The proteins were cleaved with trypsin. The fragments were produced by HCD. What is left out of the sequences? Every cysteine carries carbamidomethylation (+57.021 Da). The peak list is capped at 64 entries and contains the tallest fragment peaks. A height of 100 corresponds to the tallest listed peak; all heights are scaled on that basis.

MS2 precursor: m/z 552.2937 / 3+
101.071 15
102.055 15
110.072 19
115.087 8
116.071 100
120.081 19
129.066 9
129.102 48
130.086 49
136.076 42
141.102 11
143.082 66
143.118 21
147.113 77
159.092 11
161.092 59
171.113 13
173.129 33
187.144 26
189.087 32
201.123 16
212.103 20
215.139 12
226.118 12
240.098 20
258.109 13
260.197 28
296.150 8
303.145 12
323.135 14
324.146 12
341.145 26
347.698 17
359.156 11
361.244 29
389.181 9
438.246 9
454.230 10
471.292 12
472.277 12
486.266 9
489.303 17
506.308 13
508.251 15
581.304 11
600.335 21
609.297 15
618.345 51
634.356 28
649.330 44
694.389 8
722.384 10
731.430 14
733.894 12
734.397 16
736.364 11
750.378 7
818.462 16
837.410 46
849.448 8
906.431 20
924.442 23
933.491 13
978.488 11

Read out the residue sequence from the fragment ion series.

The uncharged mass of the precursor at m/z 552.2937 (3+) is 1653.859 Da.

Beginning at water plus a proton (19.018), read the y ions from the C-terminus:
y1 147.113: +128.095 = K
y2 260.197: +113.084 = L/I
y3 361.244: +101.047 = T
y4 489.303: +128.059 = Q
y5 618.345: +129.042 = E
y6 731.430: +113.085 = L/I
y7 818.462: +87.032 = S
y8 933.491: +115.029 = D
Remaining mass between the last y ion and MH+: 721.38 = an unresolved gap

b ions: N-terminus first, starting mass one proton (1.007):
b2 189.087: +188.080 = a gap that may be G + M, or S + T (this step gives no order)
b4 508.251: +319.164 = a gap that may be R + Y (this step gives no order)
b5 609.297: +101.046 = T
b6 722.384: +113.087 = L/I
b7 837.410: +115.026 = D
b8 924.442: +87.032 = S

From these steps alone: {188.080}{319.164}TLDSLEQTLK. L is written for L/I.

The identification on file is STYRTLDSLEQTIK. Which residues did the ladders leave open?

188.080 Da is ST, whose residues add up to 188.080.
319.164 Da is YR, whose residues add up to 319.164.
Its calculated mass is 1653.857 Da, and the precursor gives 1653.859.

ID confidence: 0.99
Peak assignments: y1 = 147.113, y2 = 260.197, y3 = 361.244, y4 = 489.303, y5 = 618.345, y6 = 731.430, y7 = 818.462, y8 = 933.491, y12(2+) = 733.894, b2 = 189.087, b4 = 508.251, b5 = 609.297, b6 = 722.384, b7 = 837.410, b8 = 924.442, y1-H2O = 129.102, y1-NH3 = 130.086, y4-H2O = 471.292, y4-NH3 = 472.277, y5-H2O = 600.335, b5-H2O(2+) = 296.150, b8-H2O = 906.431, a2 = 161.092, a5 = 581.304, a6 = 694.389, int SL-CO = 173.129, int TL-CO = 187.144, int SL = 201.123, int TL = 215.139, int EQ-H2O = 240.098, int EQ = 258.109, int EQT-H2O = 341.145, int EQT = 359.156, int RTLD = 486.266, imm(Q) = 101.071, imm(E) = 102.055, imm(Y) = 136.076, y12(2+) iso1 = 734.397